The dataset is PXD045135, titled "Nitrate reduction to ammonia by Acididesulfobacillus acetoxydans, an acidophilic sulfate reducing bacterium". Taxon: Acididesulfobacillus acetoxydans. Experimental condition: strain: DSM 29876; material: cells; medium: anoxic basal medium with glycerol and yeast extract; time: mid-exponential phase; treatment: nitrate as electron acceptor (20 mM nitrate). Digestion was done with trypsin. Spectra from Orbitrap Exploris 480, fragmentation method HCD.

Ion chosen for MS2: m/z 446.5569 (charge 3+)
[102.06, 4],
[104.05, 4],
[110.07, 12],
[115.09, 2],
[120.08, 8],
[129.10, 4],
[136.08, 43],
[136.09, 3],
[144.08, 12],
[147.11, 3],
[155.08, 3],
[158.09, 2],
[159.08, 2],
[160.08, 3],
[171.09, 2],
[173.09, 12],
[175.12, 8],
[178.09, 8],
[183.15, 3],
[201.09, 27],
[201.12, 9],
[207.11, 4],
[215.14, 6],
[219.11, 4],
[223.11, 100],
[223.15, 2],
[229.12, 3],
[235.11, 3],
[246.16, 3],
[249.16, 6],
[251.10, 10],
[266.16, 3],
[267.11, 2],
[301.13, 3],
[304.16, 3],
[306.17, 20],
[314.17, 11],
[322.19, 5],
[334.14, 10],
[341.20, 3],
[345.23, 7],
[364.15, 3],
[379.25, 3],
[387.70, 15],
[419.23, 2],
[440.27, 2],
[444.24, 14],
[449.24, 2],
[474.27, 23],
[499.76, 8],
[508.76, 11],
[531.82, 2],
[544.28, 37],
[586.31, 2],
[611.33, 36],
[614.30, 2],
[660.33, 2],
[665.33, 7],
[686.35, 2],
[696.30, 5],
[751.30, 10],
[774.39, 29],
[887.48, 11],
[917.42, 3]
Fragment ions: a2 = 223.11; imm Y = 136.08; y9²⁺ = 544.28; y5 = 611.33; y6 = 774.39; int(AE) = 201.09; y4 = 474.27; y5²⁺ = 306.17; y6²⁺ = 387.70; y7²⁺ = 444.24; int(AE-CO) = 173.09; imm H = 110.07; y8²⁺ = 508.76; y7 = 887.48; int(AEL) = 314.17; b2 = 251.10; int(EV-CO) = 201.12; y8-H2O²⁺ = 499.76; y1 = 175.12; y3 = 345.23; imm E = 102.06; int(YA-CO) = 207.11; int(YA) = 235.11; y2 = 246.16; int(YH) = 301.13; int(EV) = 229.12; y1-NH3 = 158.09; int(HE) = 267.11
Likeliest peptide: SYAELYHEVAR (prob. 99%)
Calculated monoisotopic mass: 1336.6412 Da
Precursor error: +5.8 ppm
Intensity explained: 76%
Bonds covered: 9 of 10
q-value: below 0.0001
Protein match: Acetoacetate-CoA ligase/acetate-CoA ligase (DEACI_0118, A0A8S0WDS1)
Protein's organism: Acididesulfobacillus acetoxydans